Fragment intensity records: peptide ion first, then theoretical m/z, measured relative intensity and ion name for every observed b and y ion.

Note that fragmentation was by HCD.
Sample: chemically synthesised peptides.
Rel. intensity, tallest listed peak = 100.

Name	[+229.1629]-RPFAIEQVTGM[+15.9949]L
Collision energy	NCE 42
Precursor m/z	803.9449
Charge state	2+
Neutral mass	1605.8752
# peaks
m/z=132.102, intensity=7, annotation=y1
m/z=279.137, intensity=16, annotation=y2
m/z=336.159, intensity=4, annotation=y3
m/z=386.271, intensity=34, annotation=b1
m/z=437.206, intensity=1, annotation=y4
m/z=472.282, intensity=61, annotation=b6^2
m/z=536.311, intensity=100, annotation=b7^2
m/z=585.845, intensity=18, annotation=b8^2
m/z=630.393, intensity=4, annotation=b3
m/z=636.369, intensity=8, annotation=b9^2
m/z=664.880, intensity=7, annotation=b10^2
m/z=701.430, intensity=13, annotation=b4
m/z=814.514, intensity=7, annotation=b5
m/z=943.556, intensity=42, annotation=b6
m/z=1071.615, intensity=25, annotation=b7
m/z=1170.683, intensity=3, annotation=b8
m/z=1271.731, intensity=1, annotation=b9
m/z=1328.752, intensity=2, annotation=b10
$$$$

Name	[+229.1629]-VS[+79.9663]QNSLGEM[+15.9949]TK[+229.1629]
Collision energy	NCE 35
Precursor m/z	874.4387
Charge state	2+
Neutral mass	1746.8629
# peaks
m/z=329.239, intensity=83, annotation=b1
m/z=376.276, intensity=89, annotation=y1
m/z=477.323, intensity=38, annotation=y2
m/z=496.237, intensity=11, annotation=b2
m/z=738.339, intensity=9, annotation=b4
m/z=753.401, intensity=6, annotation=y4
m/z=810.423, intensity=100, annotation=y5
m/z=923.507, intensity=6, annotation=y6
m/z=995.476, intensity=3, annotation=b7
m/z=1010.539, intensity=8, annotation=y7
m/z=1124.582, intensity=8, annotation=y8
m/z=1252.641, intensity=3, annotation=y9
$$$$

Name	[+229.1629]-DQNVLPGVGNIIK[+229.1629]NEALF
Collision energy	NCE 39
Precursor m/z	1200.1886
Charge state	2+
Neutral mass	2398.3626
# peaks
m/z=345.197, intensity=34, annotation=b1
m/z=473.256, intensity=20, annotation=b2
m/z=587.299, intensity=100, annotation=b3
m/z=686.367, intensity=77, annotation=b4
m/z=799.451, intensity=49, annotation=b5
m/z=904.046, intensity=3, annotation=b13^2
m/z=950.551, intensity=11, annotation=y6
m/z=953.525, intensity=6, annotation=b7
m/z=961.067, intensity=3, annotation=b14^2
m/z=1025.589, intensity=5, annotation=b15^2
m/z=1052.594, intensity=4, annotation=b8
m/z=1061.107, intensity=3, annotation=b16^2
m/z=1063.635, intensity=5, annotation=y7
m/z=1176.719, intensity=1, annotation=y8
m/z=1290.762, intensity=1, annotation=y9
m/z=1347.783, intensity=2, annotation=y10
m/z=1449.826, intensity=1, annotation=b12
m/z=1600.926, intensity=6, annotation=y13
$$$$

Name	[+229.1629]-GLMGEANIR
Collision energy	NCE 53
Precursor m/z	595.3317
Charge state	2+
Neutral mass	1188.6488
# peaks
m/z=175.119, intensity=100, annotation=y1
m/z=287.192, intensity=85, annotation=b1
m/z=288.203, intensity=20, annotation=y2
m/z=330.177, intensity=1, annotation=y6^2
m/z=400.276, intensity=82, annotation=b2
m/z=402.246, intensity=4, annotation=y3
m/z=473.283, intensity=19, annotation=y4
m/z=531.316, intensity=39, annotation=b3
m/z=588.338, intensity=48, annotation=b4
m/z=602.326, intensity=2, annotation=y5
m/z=659.347, intensity=5, annotation=y6
m/z=717.380, intensity=48, annotation=b5
m/z=788.417, intensity=6, annotation=b6
m/z=790.388, intensity=3, annotation=y7
m/z=902.460, intensity=2, annotation=b7
m/z=903.472, intensity=2, annotation=y8
$$$$